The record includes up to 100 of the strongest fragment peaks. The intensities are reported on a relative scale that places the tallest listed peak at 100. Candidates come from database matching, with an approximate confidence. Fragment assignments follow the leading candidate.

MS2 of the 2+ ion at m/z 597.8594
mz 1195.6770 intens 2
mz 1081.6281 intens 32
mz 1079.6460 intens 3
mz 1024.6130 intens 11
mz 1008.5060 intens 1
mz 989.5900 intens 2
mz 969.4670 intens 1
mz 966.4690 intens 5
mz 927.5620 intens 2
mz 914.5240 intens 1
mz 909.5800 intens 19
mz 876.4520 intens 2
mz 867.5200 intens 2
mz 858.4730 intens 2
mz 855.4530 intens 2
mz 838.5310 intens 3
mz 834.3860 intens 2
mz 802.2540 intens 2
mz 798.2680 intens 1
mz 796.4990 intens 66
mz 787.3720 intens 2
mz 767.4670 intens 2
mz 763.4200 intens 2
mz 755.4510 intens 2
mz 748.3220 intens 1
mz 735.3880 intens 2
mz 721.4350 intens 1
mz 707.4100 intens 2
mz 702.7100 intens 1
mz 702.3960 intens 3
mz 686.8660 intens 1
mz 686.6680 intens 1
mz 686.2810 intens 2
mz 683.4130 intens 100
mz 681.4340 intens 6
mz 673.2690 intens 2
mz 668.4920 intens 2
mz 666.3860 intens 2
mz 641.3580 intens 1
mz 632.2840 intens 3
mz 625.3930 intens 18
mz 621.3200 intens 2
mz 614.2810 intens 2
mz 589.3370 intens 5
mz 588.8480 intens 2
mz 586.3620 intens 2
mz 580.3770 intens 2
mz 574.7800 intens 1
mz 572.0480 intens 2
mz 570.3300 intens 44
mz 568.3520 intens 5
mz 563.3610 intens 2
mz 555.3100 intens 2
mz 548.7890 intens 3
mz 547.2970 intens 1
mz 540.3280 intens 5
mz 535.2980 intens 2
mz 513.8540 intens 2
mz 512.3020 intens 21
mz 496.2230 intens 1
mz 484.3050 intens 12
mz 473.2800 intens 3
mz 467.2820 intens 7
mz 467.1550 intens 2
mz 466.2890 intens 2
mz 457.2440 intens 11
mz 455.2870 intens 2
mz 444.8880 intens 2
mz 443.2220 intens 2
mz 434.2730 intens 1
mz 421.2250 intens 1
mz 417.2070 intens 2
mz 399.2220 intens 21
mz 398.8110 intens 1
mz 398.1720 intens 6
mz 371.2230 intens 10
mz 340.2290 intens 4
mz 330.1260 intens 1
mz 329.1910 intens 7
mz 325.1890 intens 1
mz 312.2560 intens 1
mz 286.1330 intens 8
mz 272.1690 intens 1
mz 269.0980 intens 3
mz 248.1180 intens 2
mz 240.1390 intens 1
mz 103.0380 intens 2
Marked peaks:
272.1690	y2
329.1910	y3
457.2440	y4
570.3300	y5
683.4130	y6
796.4990	y7
909.5800	y8
1024.6130	y9
1081.6281	y10
286.1330	b3
399.2220	b4
512.3020	b5
625.3930	b6
1079.6460	b10
540.3280	b10^2
666.3860	y6-NH3
371.2230	a4
588.8480	precursor-H2O^2
Shortlist:
1. IGDLLILQGRP	99%
Elemental formula: C54H95N15O15
Monoisotopic mass: 1193.7132 Da
Error: -7.5 ppm
Matched intensity: 70%
Cleavages seen: 10 of 10
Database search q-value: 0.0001
Taxon: Periconia digitata
Order taken from the database: none

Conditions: The sample is from Periconia digitata. Conditions of this sample: strain: Y3 (CNCM I-4278); material: mycelium. Proteolysis: trypsin. The peptides were measured on timsTOF Pro.